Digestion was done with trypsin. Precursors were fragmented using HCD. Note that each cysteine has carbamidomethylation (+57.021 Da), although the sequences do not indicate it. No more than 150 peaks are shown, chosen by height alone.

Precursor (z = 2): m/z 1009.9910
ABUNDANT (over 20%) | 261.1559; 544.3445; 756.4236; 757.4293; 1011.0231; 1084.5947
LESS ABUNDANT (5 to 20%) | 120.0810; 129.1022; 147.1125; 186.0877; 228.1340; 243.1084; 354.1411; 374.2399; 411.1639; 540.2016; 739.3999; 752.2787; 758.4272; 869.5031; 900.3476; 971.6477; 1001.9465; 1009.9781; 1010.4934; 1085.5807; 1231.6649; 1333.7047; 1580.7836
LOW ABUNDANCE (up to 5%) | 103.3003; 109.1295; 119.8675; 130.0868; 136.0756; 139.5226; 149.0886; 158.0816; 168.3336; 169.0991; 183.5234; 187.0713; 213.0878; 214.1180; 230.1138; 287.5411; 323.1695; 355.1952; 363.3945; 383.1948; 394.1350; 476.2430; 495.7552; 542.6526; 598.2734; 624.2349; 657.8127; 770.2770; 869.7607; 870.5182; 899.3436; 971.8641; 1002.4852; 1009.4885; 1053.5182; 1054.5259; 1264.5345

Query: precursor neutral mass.
Neutral mass: 2017.967 Da; formula: (m/z − 1.00728) × 2.

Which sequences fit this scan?
EGGQGEETFSQIPDGILNK (0.99)

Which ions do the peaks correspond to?
120.08,Imm-F
129.10,y_1-H2O
130.09,y_1-NH3
147.11,y_1
186.09,int GQ
187.07,b_2
213.09,int PD
228.13,int LN
243.11,int GGQ
261.16,y_2
354.14,b_4-H2O
374.24,y_3
383.19,int IPDG
411.16,b_5-H2O
540.20,b_6-H2O
544.34,y_5
739.40,y_7-NH3
756.42,y_7
757.43,y_7+i
758.43,y_7+2i
869.50,y_8
1009.98,prec(2+)
1084.59,y_10
1231.66,y_11